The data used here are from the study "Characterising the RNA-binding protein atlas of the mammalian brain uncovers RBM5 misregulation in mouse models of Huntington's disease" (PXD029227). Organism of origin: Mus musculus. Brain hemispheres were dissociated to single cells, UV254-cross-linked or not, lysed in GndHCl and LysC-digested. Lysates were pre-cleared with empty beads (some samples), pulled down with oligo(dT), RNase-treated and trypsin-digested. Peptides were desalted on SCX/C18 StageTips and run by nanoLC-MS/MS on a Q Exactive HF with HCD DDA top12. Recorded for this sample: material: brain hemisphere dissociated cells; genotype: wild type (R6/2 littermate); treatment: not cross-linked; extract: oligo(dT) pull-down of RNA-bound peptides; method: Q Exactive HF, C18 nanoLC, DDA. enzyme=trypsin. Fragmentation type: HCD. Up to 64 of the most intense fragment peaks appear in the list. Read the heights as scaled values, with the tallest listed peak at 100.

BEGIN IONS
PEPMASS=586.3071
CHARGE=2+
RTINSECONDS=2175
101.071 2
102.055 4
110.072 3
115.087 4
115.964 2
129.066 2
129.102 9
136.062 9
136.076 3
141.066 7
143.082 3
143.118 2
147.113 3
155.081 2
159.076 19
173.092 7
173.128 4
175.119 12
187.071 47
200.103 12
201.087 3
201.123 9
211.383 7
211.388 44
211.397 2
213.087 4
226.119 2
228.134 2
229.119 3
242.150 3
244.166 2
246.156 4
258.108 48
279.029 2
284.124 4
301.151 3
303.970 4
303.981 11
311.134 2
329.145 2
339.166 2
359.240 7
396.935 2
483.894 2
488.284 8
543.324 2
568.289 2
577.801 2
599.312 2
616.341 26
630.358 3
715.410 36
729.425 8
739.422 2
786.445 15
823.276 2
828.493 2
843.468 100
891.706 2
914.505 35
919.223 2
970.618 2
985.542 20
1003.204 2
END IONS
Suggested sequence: GEAAGAVQELAR (prob. 99%)
Mods: none; Monoisotopic mass: 1170.5993 Da; Mass error: +0.3 ppm; Matched intensity: 70%; Backbone bonds with an ion: 10 of 11
Peaks accounted for:
101.07,immonium Q
102.06,immonium E
115.09,AA-CO internal
129.07,AG internal
143.08,AA internal
159.08,a2+
173.09,EA-CO internal
175.12,y1+
187.07,b2+
200.10,AAG internal
201.09,EA internal
228.13,VQ internal
246.16,y2+
258.11,b3+
301.15,a4+
311.13,b4-H2O+
329.15,b4+
359.24,y3+
488.28,y4+
599.31,y5-NH3+
616.34,y5+
715.41,y6+
786.45,y7+
843.47,y8+
914.51,y9+
985.54,y10+